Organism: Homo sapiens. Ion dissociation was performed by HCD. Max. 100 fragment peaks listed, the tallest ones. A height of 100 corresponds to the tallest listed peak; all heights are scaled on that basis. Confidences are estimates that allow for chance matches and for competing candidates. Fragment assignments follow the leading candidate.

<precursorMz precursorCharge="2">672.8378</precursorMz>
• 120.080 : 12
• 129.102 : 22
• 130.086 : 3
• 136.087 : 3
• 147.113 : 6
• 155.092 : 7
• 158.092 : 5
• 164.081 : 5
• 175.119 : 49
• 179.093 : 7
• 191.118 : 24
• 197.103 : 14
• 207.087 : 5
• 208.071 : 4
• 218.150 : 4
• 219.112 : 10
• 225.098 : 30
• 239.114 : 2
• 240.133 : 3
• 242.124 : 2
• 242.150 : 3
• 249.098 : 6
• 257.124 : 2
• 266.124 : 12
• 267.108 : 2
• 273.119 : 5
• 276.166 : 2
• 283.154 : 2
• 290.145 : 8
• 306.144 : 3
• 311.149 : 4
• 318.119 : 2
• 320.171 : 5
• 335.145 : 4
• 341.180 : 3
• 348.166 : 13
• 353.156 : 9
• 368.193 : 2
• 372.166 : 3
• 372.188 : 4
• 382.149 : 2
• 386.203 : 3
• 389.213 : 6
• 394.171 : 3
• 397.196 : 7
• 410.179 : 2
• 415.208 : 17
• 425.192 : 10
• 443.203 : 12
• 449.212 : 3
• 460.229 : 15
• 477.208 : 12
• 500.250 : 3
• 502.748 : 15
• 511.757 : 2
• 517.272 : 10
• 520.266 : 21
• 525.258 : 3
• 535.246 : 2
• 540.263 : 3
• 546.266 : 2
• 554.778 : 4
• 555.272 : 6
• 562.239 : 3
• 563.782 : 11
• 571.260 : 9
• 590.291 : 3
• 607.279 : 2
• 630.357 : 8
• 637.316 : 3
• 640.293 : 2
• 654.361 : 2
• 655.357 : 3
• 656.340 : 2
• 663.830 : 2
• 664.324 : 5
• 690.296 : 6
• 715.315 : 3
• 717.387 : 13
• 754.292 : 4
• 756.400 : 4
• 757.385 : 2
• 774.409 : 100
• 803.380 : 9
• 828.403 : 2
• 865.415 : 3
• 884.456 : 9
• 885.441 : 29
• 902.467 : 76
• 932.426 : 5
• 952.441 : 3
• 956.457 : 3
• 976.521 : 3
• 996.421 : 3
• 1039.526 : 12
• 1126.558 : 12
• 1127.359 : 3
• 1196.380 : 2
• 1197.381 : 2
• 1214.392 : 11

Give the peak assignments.
774.409 is y7; 902.467 is y8; 175.119 is y1; 225.098 is internal SH; 885.441 is y8-NH3; 191.118 is a2; 520.266 is y9++; 415.208 is a4; 197.103 is internal SH-CO; 717.387 is y6; 1039.526 is y9; 120.080 is imm. F; 266.124 is internal HQ; 443.203 is b4; 1126.558 is y10; 563.782 is y10++; 517.272 is y4; 219.112 is b2; 425.192 is b4-H2O; 571.260 is b5; 353.156 is internal SHQ; 884.456 is y8-H2O; 290.145 is y2; 630.357 is y5; 389.213 is y3; 555.272 is y10-NH3++; 158.092 is y1-NH3; 273.119 is y2-NH3; 664.324 is prec-NH3++; 207.087 is internal SH-H2O; 554.778 is y10-H2O++; 372.188 is y3-NH3; 756.400 is y7-H2O; 335.145 is internal SHQ-H2O; 306.144 is b3; 372.166 is internal FSH; 386.203 is internal QGSI; 242.150 is internal IQ; 500.250 is y4-NH3; 956.457 is b9; 637.316 is y11++; 715.315 is b7; 828.403 is b8; 663.830 is prec-H2O++; 511.757 is y9-NH3++; 757.385 is y7-NH3; 410.179 is internal SHQG

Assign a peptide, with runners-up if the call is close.
AFSHQGSIQVDR
Posterior probability: 0.99

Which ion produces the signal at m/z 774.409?
Ion: y7. m/z: 774.409. Corresponds to the last 7 residues (GSIQVDR), charge 1+.